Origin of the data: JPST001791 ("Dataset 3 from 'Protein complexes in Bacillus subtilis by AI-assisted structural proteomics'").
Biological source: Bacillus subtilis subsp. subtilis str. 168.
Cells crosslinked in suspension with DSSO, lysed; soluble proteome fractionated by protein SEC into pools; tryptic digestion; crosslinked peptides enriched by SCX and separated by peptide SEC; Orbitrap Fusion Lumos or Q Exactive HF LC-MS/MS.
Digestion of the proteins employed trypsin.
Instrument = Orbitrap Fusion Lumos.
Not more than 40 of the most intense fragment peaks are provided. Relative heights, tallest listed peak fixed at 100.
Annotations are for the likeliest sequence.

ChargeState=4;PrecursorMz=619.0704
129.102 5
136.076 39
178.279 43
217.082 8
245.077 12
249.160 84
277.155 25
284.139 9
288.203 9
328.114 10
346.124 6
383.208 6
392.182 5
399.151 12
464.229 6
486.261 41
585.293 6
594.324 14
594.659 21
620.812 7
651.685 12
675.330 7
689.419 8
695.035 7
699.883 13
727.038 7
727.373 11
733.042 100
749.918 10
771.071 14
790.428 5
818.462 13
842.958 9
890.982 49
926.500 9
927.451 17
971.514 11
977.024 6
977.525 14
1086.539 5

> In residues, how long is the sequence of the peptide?
The peptide has 21 residues.

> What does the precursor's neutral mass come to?
It is 2472.252 Da, since (m/z − 1.00728) × 4 gives that value.

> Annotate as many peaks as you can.
- 288.203: y2
- 675.330: y5
- 971.514: y8
- 486.261: y8^2+
- 1086.539: y9
- 699.883: y12^2+
- 890.982: y15^2+
- 594.324: y15^3+
- 926.500: y16^2+
- 977.024: y17^2+
- 651.685: y17^3+
- 733.042: y19^3+
- 277.155: b2
- 392.182: b3
- 249.160: a2
- 217.082: DE-CO internal
- 245.077: DE internal
- 284.139: PW internal
- 328.114: DET-H2O internal
- 346.124: DET internal
- 383.208: PWV internal
- 136.076: Y immonium
- 594.659: y15^3+ isotope
- 977.525: y17^2+ isotope

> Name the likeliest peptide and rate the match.
YIDETAPWVLAKDPAKEEELR
Probability correct: 0.99